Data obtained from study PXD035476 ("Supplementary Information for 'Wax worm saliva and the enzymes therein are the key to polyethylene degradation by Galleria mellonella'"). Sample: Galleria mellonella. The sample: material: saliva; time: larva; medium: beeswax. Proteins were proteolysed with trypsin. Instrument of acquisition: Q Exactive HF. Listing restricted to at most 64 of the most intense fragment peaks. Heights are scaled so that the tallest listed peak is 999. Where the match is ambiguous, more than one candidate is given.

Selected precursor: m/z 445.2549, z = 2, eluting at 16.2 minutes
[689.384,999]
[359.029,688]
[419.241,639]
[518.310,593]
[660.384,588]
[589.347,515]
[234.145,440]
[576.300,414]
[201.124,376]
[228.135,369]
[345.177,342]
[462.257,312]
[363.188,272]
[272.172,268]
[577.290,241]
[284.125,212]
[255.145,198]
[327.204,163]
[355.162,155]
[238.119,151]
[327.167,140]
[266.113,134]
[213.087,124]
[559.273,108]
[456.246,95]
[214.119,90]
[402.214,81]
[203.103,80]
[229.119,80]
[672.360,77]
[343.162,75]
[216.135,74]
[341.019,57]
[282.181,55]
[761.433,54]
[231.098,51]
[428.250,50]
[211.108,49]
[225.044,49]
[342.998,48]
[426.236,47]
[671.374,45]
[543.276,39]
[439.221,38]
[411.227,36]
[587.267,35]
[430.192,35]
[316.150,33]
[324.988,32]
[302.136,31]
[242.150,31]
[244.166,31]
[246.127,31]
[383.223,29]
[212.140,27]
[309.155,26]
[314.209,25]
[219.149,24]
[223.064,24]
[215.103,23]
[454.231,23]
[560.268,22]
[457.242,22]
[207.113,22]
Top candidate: SILNVESK, very strong
Chemical formula: C38H68N10O14
Calculated monoisotopic mass: 888.4916 Da
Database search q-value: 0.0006
Protein: Apolipophorin isoform X1 (LOC113521068, A0A6J1X726)
Residues: 216-223
Species: Galleria mellonella
Neutral mass: 888.495 Da
Residues whose order the peaks leave open: S1-I2, S7-K8
Ions assigned:
m/z 201.12: b2
m/z 216.14: y2-H2O
m/z 234.15: y2
m/z 314.21: b3
m/z 316.15: int VES
m/z 327.20: int LNV
m/z 343.16: int NVE
m/z 345.18: y3-H2O
m/z 363.19: y3
m/z 411.23: b4-NH3
m/z 428.25: b4
m/z 430.19: int NVES
m/z 456.25: int LNVE
m/z 462.26: y4
m/z 559.27: y5-NH3
m/z 576.30: y5
m/z 671.37: y6-H2O
m/z 672.36: y6-NH3
m/z 689.38: y6
Probable second peptide in the scan: ETAAVFPR (2+), giving b2 231.10, y2 272.17, b3 302.14, y3 419.24, y4 518.31, y5 589.35, y6 660.38, y7 761.43